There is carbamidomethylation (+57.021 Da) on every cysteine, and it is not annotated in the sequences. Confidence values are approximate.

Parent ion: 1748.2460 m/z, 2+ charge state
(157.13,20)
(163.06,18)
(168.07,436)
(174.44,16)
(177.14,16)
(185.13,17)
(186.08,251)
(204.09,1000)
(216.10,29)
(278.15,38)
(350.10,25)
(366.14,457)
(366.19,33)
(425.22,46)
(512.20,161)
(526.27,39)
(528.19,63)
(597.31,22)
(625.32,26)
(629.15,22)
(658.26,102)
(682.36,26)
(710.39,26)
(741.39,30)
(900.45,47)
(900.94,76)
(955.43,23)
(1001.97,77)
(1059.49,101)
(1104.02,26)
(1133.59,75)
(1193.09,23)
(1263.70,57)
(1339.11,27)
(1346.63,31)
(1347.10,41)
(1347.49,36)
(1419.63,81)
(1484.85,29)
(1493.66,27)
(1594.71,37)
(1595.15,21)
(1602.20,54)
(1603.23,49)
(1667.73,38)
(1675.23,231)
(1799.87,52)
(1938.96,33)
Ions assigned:
* 278.15 = y2 +MK
* 425.22 = y3 +F
* 526.27 = y4 +T
* 597.31 = y5 +A
* 710.39 = y6 +L
* 1059.49 = y9 +SM[Oxidation]D
* 185.13 = b2 +AL
* 741.39 = b7
* 955.43 = y8-NH3
* 157.13 = a2
* 168.07 = HexNAc-2H2O oxonium
* 186.08 = HexNAc-H2O oxonium
* 204.09 = HexNAc oxonium
* 366.14 = HexHexNAc oxonium
* 512.20 = HexHexNAcFuc oxonium
* 528.19 = Hex2HexNAc oxonium
* 900.45 = Y0^2+
* 1001.97 = Y1^2+
* 1799.87 = Y0
* 216.10 = int SQ
* 350.10 = int SM[Oxidation]D
* 900.94 = Y0^2+ 13C
Peptide call: ALSQQNVSM[Oxidation]DLATFMK with an N-glycan of about 1696 Da, composition not settled (highly likely)

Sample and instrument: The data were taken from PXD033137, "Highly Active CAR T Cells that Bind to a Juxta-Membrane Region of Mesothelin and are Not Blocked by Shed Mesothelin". organism=Homo sapiens. Sample details: extract: anti-MSLN affinity-purified shed MSLN, trypsin digest; fraction: fraction 5. Digested with trypsin. Data acquired on Orbitrap Fusion.